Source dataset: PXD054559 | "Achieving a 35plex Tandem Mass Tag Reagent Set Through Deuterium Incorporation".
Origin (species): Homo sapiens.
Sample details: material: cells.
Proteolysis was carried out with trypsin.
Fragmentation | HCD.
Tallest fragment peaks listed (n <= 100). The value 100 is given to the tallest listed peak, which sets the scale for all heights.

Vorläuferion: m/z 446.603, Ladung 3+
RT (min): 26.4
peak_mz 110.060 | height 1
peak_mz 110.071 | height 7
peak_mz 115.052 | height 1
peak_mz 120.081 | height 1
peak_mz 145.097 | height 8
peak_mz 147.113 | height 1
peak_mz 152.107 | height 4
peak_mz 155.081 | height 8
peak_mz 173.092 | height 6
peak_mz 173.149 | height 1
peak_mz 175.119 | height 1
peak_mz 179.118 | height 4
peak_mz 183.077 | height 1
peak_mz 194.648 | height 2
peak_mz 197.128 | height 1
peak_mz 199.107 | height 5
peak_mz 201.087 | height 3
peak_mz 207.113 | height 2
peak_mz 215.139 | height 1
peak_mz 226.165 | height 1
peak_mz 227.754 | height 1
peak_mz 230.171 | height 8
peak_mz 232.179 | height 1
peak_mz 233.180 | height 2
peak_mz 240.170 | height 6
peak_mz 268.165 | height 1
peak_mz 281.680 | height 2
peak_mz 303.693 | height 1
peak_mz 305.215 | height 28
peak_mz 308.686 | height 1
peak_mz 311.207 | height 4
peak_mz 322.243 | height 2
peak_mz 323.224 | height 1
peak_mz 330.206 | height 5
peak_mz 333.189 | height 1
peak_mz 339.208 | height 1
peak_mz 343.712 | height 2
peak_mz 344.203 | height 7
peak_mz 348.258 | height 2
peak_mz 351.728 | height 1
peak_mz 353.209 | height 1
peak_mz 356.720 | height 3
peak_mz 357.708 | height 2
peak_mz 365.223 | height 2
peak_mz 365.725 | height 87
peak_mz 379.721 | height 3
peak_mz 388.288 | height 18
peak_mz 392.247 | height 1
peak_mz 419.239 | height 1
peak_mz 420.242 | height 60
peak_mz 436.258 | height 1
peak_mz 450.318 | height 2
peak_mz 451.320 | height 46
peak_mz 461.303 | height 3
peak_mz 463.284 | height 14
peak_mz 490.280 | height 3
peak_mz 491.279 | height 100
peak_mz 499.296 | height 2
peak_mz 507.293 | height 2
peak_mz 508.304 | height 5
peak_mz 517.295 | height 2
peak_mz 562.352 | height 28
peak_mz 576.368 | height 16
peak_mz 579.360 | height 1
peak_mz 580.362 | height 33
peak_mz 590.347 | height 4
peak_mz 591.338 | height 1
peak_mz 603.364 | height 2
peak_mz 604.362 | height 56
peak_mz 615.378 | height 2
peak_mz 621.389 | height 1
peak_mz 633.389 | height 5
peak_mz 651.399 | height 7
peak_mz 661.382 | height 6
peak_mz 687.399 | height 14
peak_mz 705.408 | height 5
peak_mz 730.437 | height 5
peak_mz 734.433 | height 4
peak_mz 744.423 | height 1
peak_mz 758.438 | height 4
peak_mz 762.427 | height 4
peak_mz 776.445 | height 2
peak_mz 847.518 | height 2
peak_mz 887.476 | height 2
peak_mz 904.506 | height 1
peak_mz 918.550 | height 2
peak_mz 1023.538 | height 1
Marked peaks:
* 451.320 = y1 +K[TMTpro]
* 226.165 = y1²⁺
* 580.362 = y2 +E
* 847.518 = y5 +APV
* 918.550 = y6 +A
* 420.242 = b1 +[TMTpro]-D
* 491.279 = b2 +A
* 758.438 = b5 +APV
* 887.476 = b6 +E
* 562.352 = y2-H2O
* 281.680 = y2-H2O²⁺
* 392.247 = a1
* 463.284 = a2
* 730.437 = a5
* 197.128 = internal PV
* 268.165 = internal APV
* 305.215 = intact tag
Peptide call: [TMTpro]-DAAPVEK[TMTpro]
Confidence: 0.55
Neutral mass: 1336.787 Da